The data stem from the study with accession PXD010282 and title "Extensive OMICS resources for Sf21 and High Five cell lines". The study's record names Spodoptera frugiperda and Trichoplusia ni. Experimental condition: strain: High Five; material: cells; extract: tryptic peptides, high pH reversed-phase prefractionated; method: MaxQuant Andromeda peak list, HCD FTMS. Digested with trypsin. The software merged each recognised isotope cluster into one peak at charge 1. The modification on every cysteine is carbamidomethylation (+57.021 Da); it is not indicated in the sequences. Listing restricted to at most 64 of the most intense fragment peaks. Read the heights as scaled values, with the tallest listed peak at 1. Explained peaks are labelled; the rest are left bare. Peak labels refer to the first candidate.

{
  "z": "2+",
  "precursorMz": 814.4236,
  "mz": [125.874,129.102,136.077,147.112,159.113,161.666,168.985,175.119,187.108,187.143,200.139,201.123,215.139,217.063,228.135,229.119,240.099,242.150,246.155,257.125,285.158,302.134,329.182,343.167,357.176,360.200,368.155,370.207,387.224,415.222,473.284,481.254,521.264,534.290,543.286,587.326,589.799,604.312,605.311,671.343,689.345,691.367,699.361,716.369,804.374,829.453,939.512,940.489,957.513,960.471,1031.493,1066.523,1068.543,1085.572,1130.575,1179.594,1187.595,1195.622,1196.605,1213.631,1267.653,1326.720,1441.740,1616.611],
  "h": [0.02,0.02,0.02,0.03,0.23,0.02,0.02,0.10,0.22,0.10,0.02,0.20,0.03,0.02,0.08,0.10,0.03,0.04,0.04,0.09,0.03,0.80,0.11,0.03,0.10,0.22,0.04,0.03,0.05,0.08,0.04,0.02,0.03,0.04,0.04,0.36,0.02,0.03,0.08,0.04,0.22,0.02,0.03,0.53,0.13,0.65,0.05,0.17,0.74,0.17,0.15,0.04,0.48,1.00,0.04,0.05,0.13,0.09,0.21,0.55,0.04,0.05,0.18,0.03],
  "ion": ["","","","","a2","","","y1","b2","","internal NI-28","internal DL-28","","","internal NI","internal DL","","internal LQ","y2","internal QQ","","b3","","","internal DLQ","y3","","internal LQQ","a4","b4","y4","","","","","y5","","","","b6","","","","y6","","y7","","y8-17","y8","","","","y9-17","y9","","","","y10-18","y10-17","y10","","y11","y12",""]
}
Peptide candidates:
1) SVDLQQQLENINAR - near certain
PTMs: none
Elemental formula: C67H114N22O25
Error: +0.1 ppm
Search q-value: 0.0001
Species: Trichoplusia ni
Residues the ladder does not order: S1-V2